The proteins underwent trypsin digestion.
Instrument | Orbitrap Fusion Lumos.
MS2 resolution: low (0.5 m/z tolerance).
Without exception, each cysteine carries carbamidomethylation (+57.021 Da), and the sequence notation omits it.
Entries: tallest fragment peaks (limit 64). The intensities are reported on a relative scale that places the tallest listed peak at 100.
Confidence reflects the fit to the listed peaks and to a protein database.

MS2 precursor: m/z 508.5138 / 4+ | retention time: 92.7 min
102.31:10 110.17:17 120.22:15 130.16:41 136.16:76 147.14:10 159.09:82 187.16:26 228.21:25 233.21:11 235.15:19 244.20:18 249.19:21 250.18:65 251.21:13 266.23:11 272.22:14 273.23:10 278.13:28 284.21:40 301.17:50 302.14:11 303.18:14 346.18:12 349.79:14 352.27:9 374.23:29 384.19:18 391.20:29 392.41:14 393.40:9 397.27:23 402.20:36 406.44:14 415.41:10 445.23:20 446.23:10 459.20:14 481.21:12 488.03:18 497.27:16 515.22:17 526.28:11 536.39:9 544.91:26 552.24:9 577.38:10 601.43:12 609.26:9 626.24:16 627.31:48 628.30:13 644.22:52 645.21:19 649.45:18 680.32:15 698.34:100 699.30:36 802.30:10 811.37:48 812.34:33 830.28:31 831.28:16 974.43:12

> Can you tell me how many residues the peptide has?
16 amino acid residues.

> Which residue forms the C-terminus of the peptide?
That is lysine (K).

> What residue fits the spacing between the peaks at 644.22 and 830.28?
For a gap of 186.06, the match is tryptophan (W), with residue mass 186.08.

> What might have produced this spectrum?
- YHTLEWLNYIATELHK: 0.99

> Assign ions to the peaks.
110.17,Imm-H
136.16,Imm-Y
147.14,y1
159.09,Imm-W
284.21,y2
301.17,b2
349.79,y6 2+
374.23,a3
384.19,b3-H2O
397.27,y3
402.20,b3
406.44,y7 2+
488.03,y8 2+
497.27,b4-H2O
515.22,b4
526.28,y4
544.91,y9 2+
601.43,y10 2+
609.26,y5-H2O
626.24,b5-H2O
627.31,y5
628.30,y5 13C
644.22,b5
645.21,b5 13C
680.32,y6-H2O
698.34,y6
699.30,y6 13C
811.37,y7
830.28,b6
831.28,b6 13C
974.43,y8

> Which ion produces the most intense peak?
m/z 698.34: y6, the last 6 residues (ATELHK), charge 1+.

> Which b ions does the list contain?
b2, b3, b4, b5 and b6.